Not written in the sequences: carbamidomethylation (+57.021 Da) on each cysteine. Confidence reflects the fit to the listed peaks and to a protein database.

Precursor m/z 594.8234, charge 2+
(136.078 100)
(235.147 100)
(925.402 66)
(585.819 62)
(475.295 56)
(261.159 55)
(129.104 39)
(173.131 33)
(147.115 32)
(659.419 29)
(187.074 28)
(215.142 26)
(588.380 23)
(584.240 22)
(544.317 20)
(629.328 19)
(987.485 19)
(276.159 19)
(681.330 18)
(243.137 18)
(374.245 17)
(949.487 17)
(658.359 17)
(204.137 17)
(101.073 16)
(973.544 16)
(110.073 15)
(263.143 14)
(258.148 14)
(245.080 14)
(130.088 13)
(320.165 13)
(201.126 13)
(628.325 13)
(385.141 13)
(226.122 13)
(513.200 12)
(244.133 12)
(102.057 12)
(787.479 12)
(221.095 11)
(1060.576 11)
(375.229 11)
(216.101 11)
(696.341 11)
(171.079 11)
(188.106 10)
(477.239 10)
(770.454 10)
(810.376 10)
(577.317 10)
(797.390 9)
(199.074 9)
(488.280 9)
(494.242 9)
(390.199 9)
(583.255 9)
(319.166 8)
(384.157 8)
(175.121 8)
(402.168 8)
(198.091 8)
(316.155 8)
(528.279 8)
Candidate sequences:
#1 QSGEQAITINK (0.99)
Modifications: none
Calculated monoisotopic mass: 1187.6146 Da
Precursor mass error: +14.8 ppm
Matched intensity: 42%
Measured neutral mass: 1187.632 Da
Marked peaks: 147.115 y1+ +K, 261.159 y2+ +N, 374.245 y3+ +I, 475.295 y4+ +T, 588.380 y5+ +I, 659.419 y6+ +A, 787.479 y7+ +Q, 973.544 y9+ +GE, 1060.576 y10+ +S, 216.101 b2+ +QS, 402.168 b4+ +GE, 129.104 y1-H2O+, 130.088 y1-NH3+, 244.133 y2-NH3+, 770.454 y7-NH3+, 198.091 b2-H2O+, 199.074 b2-NH3+, 384.157 b4-H2O+, 385.141 b4-NH3+, 513.200 b5-NH3+, 583.255 b6-H2O+, 584.240 b6-NH3+, 696.341 b7-H2O+, 797.390 b8-H2O+, 101.073 a1+, 188.106 a2+, 585.819 parent-H2O++, 102.057 immonium E

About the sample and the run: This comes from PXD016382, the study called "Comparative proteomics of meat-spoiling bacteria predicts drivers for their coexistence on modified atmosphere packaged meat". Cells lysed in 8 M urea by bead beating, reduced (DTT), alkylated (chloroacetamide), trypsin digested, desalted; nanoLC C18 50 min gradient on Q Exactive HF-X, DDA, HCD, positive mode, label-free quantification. The sample: material: bacterial cells; medium: meat simulation medium; time: exponential growth phase. Proteolysis was carried out with trypsin. The peptide ions were fragmented by HCD; the mass spectrometer was Q Exactive HF-X.